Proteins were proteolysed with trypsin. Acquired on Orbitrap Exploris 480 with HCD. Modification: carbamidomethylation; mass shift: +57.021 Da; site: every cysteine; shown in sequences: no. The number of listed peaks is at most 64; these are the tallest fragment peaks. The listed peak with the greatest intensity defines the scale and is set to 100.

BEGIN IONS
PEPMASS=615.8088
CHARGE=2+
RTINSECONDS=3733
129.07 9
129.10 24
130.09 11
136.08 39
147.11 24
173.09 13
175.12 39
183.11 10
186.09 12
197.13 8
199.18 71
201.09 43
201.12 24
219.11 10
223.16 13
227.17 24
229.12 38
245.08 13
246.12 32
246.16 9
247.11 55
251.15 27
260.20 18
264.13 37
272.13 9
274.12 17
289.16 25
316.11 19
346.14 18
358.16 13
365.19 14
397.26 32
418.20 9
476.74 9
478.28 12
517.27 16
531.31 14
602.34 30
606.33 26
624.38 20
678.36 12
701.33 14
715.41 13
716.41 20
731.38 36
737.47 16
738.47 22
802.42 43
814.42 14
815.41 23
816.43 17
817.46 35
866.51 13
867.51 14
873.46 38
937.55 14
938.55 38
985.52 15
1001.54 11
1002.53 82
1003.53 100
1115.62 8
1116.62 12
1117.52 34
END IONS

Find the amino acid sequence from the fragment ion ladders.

The 2+ precursor at m/z 615.8088 corresponds to a neutral mass of 1229.603 Da.

y ladder (C-terminus first), start = water + proton (19.018):
y1 175.12: +156.10 = R
y2 246.16: +71.04 = A
y4 531.31: +285.15 = maybe E + R, or V + W; order not shown
y5 602.34: +71.03 = A
y6 731.38: +129.04 = E
y7 802.42: +71.04 = A
y8 873.46: +71.04 = A
y10 1117.52: +244.06 = maybe D + E; order not shown
From the final y ion to the whole peptide (MH+): 113.09 = L/I

b series read N-terminus first; origin at a proton (1.007):
b2 229.12: +228.11 = maybe D + L/I, or E + V, or M + P; order not shown
b3 358.16: +129.04 = E

b 229.12 plus y 1117.52 differs from the neutral mass plus two protons by 115.02 = D

From these steps alone: LDEAAEA<gap 285.15>AR. Leu and Ile weigh the same, so both are written L.

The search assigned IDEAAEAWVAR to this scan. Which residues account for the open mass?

WV accounts for the 285.15 gap (calc. 285.148).
Total: 1229.604 Da calculated, 1229.603 Da from the precursor.

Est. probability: 0.99
Marked peaks:
175.12  y1
246.16  y2
531.31  y4
602.34  y5
731.38  y6
802.42  y7
873.46  y8
1117.52  y10
229.12  b2
358.16  b3
201.12  a2
316.11  int. DEA
Probable co-eluting peptide: ILGQTVVVENR [z=2] - b2 227.17, y2 289.16, y3 418.20, y4 517.27, y6 715.41, y9 1001.54